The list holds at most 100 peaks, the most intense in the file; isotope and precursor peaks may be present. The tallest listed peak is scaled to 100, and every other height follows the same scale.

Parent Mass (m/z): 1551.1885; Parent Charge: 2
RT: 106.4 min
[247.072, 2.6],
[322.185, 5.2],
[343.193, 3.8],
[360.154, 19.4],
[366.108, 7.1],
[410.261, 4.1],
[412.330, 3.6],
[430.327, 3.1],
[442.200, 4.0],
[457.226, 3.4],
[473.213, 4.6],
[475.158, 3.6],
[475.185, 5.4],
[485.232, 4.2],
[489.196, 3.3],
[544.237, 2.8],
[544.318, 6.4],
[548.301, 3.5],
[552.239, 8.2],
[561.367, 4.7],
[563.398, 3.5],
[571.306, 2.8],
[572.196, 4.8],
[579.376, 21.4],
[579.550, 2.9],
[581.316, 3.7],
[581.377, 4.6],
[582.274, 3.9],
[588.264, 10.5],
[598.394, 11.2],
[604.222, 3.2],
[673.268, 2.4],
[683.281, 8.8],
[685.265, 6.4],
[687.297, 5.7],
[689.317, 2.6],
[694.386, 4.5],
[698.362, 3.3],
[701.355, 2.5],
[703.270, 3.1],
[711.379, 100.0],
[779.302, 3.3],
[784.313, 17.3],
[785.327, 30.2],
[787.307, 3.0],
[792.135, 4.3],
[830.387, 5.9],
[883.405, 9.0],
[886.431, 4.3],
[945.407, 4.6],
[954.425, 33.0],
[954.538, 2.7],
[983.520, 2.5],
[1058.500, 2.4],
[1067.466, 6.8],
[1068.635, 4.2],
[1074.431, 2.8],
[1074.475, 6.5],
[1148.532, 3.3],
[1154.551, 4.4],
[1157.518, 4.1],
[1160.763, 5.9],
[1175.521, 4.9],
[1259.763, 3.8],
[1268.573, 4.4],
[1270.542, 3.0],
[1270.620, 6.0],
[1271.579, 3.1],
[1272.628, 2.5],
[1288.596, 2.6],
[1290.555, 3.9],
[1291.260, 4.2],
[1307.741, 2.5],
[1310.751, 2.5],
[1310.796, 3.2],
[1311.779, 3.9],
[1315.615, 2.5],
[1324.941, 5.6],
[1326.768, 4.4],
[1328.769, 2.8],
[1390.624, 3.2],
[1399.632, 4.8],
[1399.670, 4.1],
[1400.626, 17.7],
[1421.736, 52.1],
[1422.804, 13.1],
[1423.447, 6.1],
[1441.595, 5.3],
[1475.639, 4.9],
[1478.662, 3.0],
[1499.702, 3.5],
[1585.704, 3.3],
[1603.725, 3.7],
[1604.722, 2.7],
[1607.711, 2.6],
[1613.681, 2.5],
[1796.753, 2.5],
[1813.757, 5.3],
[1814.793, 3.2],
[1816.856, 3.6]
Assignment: MDLIDLEDETIDAEVMNSLAVTMDDFR
How sure: 99%
Other possibilities: none
Chemical formula: C130H209N31O50S3 | Calculated monoisotopic mass: 3100.3927 Da | Precursor error: -9.7 ppm | Matched intensity: 25% | Protein's organism: Rattus norvegicus
Explained peaks: b2 (247.072), y2 (322.185), b3 (360.154), DLID internal (457.226), y4 (552.239), b5 (588.264), y5 (683.281), b6 (701.355), y6 (784.313), b7 (830.387), y7 (883.405), b8 (945.407), y8 (954.425), b9 (1074.475), y10 (1154.551), b10-H2O (1157.518), b10 (1175.521), y11 (1268.573), b11 (1288.596), y12 (1399.632), b14-H2O (1585.704), b14 (1603.725), b14 13C (1604.722), y16-NH3 (1796.753)

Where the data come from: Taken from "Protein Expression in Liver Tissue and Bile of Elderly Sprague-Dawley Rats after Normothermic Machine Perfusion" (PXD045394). Sample species: Rattus norvegicus. The protease used was trypsin. Instrument for these spectra: impact II.